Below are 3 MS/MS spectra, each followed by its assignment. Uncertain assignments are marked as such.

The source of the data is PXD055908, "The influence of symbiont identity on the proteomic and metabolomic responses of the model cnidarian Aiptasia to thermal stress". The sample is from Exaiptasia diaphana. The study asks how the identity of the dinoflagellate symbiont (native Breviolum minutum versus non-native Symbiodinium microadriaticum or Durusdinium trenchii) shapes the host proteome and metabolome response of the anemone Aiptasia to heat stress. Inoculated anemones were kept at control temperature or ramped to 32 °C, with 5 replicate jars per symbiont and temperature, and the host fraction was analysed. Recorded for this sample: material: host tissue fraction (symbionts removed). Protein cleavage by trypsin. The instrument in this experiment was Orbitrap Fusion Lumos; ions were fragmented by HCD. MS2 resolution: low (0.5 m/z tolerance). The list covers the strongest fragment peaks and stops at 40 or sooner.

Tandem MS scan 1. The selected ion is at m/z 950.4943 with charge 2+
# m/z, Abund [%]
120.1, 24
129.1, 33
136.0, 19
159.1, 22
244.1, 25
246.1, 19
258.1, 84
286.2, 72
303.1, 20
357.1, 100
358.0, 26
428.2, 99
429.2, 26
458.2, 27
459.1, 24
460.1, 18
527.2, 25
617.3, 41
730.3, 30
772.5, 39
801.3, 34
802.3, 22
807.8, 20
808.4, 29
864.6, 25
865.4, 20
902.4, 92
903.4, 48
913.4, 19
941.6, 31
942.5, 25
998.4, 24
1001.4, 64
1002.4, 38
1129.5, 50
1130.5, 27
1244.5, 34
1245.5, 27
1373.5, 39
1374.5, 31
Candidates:
1. (+57.02)-DLAAVEDKVTALGQEAGR [50%]
2. D(+57.02)LAAVEDKVTALGQEAGR [40%]
Peaks accounted for (best match):
258.1  a2
286.2  b2
303.1  y3
357.1  b3
358.0  b3 iso1
428.2  b4
429.2  b4 iso1
527.2  b5
617.3  y6
730.3  y7
772.5  y15++
801.3  y8
802.3  y8 iso1
808.4  y16++
864.6  y17++
902.4  y9
903.4  y9 iso1
941.6  p-H2O++
998.4  b9
1001.4  y10
1002.4  y10 iso1
1129.5  y11
1130.5  y11 iso1
1244.5  y12
1245.5  y12 iso1
1373.5  y13
1374.5  y13 iso1

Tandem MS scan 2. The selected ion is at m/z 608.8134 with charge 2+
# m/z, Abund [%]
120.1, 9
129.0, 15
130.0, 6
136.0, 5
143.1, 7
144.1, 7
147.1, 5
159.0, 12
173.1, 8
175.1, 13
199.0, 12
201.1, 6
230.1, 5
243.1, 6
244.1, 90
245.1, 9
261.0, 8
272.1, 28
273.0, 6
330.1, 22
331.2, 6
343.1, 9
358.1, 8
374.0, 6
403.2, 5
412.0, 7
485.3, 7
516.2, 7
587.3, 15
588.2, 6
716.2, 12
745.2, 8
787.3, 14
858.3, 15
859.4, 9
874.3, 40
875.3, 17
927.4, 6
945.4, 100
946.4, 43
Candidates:
1. (+57.02)-DVASAEALIDR [50%]
2. D(+57.02)VASAEALIDR [40%]
Peaks accounted for (best match):
173.1  b1
175.1  y1
244.1  a2
272.1  b2
343.1  b3
403.2  y3
412.0  b4-H2O
516.2  y4
587.3  y5
588.2  y5 iso1
716.2  y6
787.3  y7
874.3  y8
875.3  y8 iso1
945.4  y9
946.4  y9 iso1

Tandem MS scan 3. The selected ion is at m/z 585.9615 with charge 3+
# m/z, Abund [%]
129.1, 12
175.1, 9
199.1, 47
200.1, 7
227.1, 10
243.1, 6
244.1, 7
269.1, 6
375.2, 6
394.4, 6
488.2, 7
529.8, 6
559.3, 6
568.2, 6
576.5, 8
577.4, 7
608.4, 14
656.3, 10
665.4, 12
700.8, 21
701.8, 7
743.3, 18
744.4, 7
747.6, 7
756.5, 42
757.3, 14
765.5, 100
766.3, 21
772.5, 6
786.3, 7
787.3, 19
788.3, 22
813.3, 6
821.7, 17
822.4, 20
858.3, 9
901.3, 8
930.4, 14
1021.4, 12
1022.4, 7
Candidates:
1. LIEANH(+57.02)YDSPAIAER [90%]
Peaks accounted for:
175.1  y1
199.1  a2
227.1  b2
375.2  y3
488.2  y4
559.3  y5
608.4  y10++
656.3  y6
665.4  y11++
700.8  y12++
743.3  y7
744.4  y7 iso1
756.5  y13-H2O++
765.5  y13++
821.7  y14++
858.3  y8
1021.4  y9
1022.4  y9 iso1